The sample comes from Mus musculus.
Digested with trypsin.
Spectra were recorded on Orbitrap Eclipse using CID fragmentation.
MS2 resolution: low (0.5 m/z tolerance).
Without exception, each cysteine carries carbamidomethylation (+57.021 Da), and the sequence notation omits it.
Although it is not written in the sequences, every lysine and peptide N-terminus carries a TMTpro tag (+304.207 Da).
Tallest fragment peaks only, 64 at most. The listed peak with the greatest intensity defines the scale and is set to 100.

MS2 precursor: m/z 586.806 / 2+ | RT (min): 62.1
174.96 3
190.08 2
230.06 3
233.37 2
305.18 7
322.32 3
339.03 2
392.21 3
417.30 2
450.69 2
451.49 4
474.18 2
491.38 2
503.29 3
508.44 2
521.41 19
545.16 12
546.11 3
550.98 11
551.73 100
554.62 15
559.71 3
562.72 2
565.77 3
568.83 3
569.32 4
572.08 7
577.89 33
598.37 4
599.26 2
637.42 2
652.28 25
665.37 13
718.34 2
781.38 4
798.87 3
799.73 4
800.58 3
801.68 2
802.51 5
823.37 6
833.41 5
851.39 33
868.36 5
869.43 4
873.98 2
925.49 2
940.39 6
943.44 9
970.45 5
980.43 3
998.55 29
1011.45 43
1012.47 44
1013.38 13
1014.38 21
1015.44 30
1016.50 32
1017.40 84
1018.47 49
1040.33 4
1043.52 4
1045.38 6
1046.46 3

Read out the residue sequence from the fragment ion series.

Precursor: m/z 586.806; charge: 2+; neutral mass: 1171.597 Da.

y ladder, read from the C-terminal end, beginning with water plus a proton (19.018):
y1 174.96: +155.94 = R
y2 322.32: +147.36 = F
y 652.28: +329.96 = a stretch of undetermined residues
y 781.38: +129.10 = E
Interval from the last y ion to the full peptide (MH+): 391.22 = S with the terminal +304.21

b series, N-terminal end first, starting from the mass of a proton (1.007):
b1 392.21: +391.20 = S with the terminal +304.21
b2 521.41: +129.20 = E
b4 665.37: +143.96 = a mass that would fit G + S
b5 851.39: +186.02 = W
b6 998.55: +147.16 = F
The last b ion falls 156.04 short of MH+ minus water, which corresponds to R

Reading, N- to C-terminus: SE<gap 143.96>WFR (unresolved stretches are given as masses).

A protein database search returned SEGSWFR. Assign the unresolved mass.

GS accounts for the 143.96 gap (calc. 144.053).
Calculated mass 1171.595 Da; observed 1171.597 Da.

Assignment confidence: 0.99
Ion assignments: {"precursor-H2O^2": 577.89, "b5": 851.39, "b6": 998.55, "y5": 652.28, "b2": 521.41, "b4": 665.37, "y2-NH3": 305.18, "b5-H2O": 833.41, "y6": 781.38, "y1": 174.96, "b2-H2O": 503.29, "b1": 392.21, "y2": 322.32, "b6-H2O": 980.43}